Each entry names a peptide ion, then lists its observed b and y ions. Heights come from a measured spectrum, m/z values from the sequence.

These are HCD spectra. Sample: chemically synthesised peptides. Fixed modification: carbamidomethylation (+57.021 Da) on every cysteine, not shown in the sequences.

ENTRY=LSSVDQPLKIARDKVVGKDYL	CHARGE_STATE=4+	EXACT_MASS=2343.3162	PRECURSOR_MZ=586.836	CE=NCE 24
MZ;INTENSITY;assignment
132.102;15;y1
201.123;21;b2
295.165;1;y2
595.309;1;y5
615.031;2;y16+++
632.356;1;y11++
653.374;13;y17+++
686.397;13;y18+++
694.377;2;y6
715.407;100;y19+++
738.414;6;b20+++
744.418;88;y20+++
858.014;4;y15++
979.557;3;y17++
$$$$

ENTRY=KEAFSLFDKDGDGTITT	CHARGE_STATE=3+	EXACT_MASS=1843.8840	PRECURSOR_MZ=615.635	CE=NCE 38
MZ;INTENSITY;assignment
120.066;100;y1
221.113;99;y2
258.145;21;b2
329.182;18;b3
476.250;21;b4
563.282;17;b5
591.295;8;b10++
619.806;7;b11++
676.366;38;b6
756.354;10;b14++
823.435;18;b7
938.462;26;b8
$$$$

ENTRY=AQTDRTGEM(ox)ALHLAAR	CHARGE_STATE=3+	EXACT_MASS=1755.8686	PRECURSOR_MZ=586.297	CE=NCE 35
MZ;INTENSITY;assignment
175.119;25;y1
200.103;30;b2
246.156;6;y2
284.172;65;y5++
301.151;2;b3
317.193;43;y3
340.714;11;y6++
376.232;5;y7++
430.199;6;b8++
430.277;88;y4
449.750;4;y8++
503.717;11;b9++
514.271;1;y9++
539.235;4;b10++
542.782;1;y10++
567.336;100;y5
572.279;3;b5
593.306;2;y11++
664.307;4;b12++
671.356;4;y12++
673.326;1;b6
680.420;20;y6
720.849;1;b13++
728.870;4;y13++
730.348;4;b7
751.457;12;y7
756.367;1;b14++
779.394;24;y14++
843.423;2;y15++
859.390;16;b8
898.493;1;y8
1006.426;3;b9
1077.463;7;b10
1084.557;1;y10
1190.547;7;b11
$$$$

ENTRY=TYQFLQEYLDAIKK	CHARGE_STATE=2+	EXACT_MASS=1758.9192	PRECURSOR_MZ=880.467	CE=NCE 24
MZ;INTENSITY;assignment
147.113;26;y1
265.118;43;b2
275.208;63;y2
388.292;17;y3
393.177;100;b3
459.329;42;y4
540.245;63;b4
574.356;26;y5
653.329;29;b5
684.382;21;y11++
687.440;25;y6
748.411;97;y12++
781.388;17;b6
829.943;24;y13++
850.503;45;y7
910.430;21;b7
979.546;61;y8
1073.494;19;b8
1107.604;98;y9
1220.688;86;y10
1301.605;21;b10
1367.757;94;y11
1372.642;9;b11
1495.816;28;y12
$$$$

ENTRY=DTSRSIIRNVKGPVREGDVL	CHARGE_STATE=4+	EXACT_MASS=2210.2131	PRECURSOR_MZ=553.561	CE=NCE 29
MZ;INTENSITY;assignment
132.102;24;y1
217.082;1;b2
231.170;3;y2
442.745;1;y8++
443.253;1;b12+++
465.262;1;b8++
471.256;1;y9++
522.283;1;b9++
560.660;1;b15+++
571.817;2;b10++
603.674;1;b16+++
622.682;5;b17+++
635.865;5;b11++
641.859;1;y12++
661.024;100;b18+++
664.376;1;b12++
694.047;40;b19+++
762.436;1;b14++
884.484;1;y8
941.505;1;y9
$$$$

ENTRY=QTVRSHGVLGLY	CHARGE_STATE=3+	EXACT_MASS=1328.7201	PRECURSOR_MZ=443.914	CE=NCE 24
MZ;INTENSITY;assignment
182.081;74;y1
295.165;2;y2
383.701;7;b7++
433.236;12;b8++
489.778;9;b9++
518.288;100;b10++
574.830;36;b11++
709.374;2;b6
766.395;3;b7
1035.569;3;b10
$$$$

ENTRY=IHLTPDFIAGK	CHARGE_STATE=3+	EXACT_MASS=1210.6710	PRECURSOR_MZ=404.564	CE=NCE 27
MZ;INTENSITY;assignment
147.113;22;y1
194.631;6;y4++
204.134;41;y2
233.145;1;b4++
251.150;37;b2
268.166;4;y5++
275.171;100;y3
281.671;2;b5++
339.184;1;b6++
364.234;28;b3
374.205;6;y7++
388.255;42;y4
412.719;1;b7++
465.282;52;b4
535.324;22;y5
650.351;10;y6
677.362;35;b6
747.404;2;y7
824.430;22;b7
$$$$

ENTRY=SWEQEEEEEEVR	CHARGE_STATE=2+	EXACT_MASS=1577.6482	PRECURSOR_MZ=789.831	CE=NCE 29
MZ;INTENSITY;assignment
175.119;17;y1
274.119;100;b2
274.187;22;y2
403.161;21;b3
403.230;17;y3
531.220;4;b4
532.273;21;y4
588.754;2;y9++
653.276;1;y10++
660.262;6;b5
661.315;29;y5
746.315;1;y11++
790.358;41;y6
918.348;1;b7
919.400;52;y7
1048.443;56;y8
1176.501;50;y9
1305.544;61;y10
$$$$

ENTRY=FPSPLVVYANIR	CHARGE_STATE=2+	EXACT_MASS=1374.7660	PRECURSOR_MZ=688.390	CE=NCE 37
MZ;INTENSITY;assignment
175.119;16;y1
245.128;41;b2
288.203;4;y2
332.160;19;b3
402.246;6;y3
429.213;2;b4
473.283;19;y4
474.287;3;y8++
522.814;8;y9++
542.297;3;b5
566.330;1;y10++
614.856;1;y11++
636.346;62;y5
641.366;2;b6
735.415;100;y6
834.483;90;y7
947.567;33;y8
1044.620;79;y9
1131.652;62;y10
1228.705;6;y11
$$$$

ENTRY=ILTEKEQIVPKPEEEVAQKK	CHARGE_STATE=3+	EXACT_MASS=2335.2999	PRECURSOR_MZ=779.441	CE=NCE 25
MZ;INTENSITY;assignment
147.113;19;y1
227.175;28;b2
275.208;11;y2
328.223;9;b3
421.735;4;b7++
457.266;6;b4
474.303;8;y4
478.277;7;b8++
529.280;48;y9++
573.372;5;y5
641.854;79;y11++
691.388;23;y12++
714.403;5;b6
811.959;8;y14++
842.462;23;b7
876.481;28;y15++
882.475;7;b15++
940.528;21;y16++
955.546;29;b8
967.528;5;b17++
1005.049;17;y17++
1031.557;15;b18++
1054.614;58;b9
1055.573;100;y18++
1057.552;64;y9
1095.604;6;b19++
1112.115;8;y19++
1279.762;5;b11
1282.700;45;y11
$$$$